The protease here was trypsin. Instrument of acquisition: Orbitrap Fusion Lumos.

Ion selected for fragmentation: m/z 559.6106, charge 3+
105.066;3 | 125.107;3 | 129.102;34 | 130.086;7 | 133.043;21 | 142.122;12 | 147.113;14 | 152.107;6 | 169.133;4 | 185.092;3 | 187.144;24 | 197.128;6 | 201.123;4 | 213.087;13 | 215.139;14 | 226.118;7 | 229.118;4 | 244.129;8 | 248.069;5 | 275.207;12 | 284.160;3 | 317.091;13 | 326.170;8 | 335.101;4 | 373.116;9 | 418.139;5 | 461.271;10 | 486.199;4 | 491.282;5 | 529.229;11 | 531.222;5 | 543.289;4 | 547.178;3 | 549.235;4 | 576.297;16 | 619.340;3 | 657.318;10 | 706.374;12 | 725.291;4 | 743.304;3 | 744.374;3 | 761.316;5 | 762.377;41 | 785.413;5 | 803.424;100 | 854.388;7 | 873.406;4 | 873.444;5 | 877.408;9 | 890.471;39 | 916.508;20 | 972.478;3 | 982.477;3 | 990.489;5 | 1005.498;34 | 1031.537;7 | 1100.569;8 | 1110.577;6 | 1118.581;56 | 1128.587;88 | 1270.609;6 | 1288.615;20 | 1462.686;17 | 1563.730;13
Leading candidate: LTSSC[Carbamidomethyl]PDLPSQTDKK
How sure: firm
Alternative assignments: nothing close
Formula: C69H117N19O27S | Monoisotopic mass: 1675.8087 Da | Mass error: +0.8 ppm | Explained intensity: 64% | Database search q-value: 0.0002 | Precursor neutral mass: 1675.810 Da | Order not fixed by the main ion series: T12-D13
Ions assigned: y1 +K = 147.113, y2 +K = 275.207, y4 +TD = 491.282, y5 +Q = 619.340, y6 +S = 706.374, y7 +P = 803.424, y8 +L = 916.508, y9 +D = 1031.537, y10 +P = 1128.587, y11 +C[Carbamidomethyl] = 1288.615, y13 +SS = 1462.686, y14 +T = 1563.730, b2 +LT = 215.139, b5 +SSC[Carbamidomethyl] = 549.235, b7 +PD = 761.316, y1-18 = 129.102, y1-17 = 130.086, y7-18 = 785.413, y10-18 = 1110.577, y11-18 = 1270.609, b2-18 = 197.128, b3-18 = 284.160, b5-18 = 531.222, b7-18 = 743.304, a2 = 187.144, int. PS = 185.092, int. PD = 213.087, int. DK = 244.129, int. SC[Carbamidomethyl] = 248.069, int. SSC[Carbamidomethyl]-18 = 317.091, int. PDL = 326.170, int. SSC[Carbamidomethyl] = 335.101, int. C[Carbamidomethyl]PD = 373.116, int. C[Carbamidomethyl]PDL = 486.199, int. PSQTD = 529.229, int. PSQTDK = 657.318, immonium C(cam) = 133.043
Likely interfering peptide: IDKWDGSAVK, charge 2, m/z 559.80; its peaks: b2 = 229.118, y5 = 461.271, b4 = 543.289, y6 = 576.297, y7 = 762.377, b8 = 873.406, y8 = 890.471, b9 = 972.478, y9 = 1005.498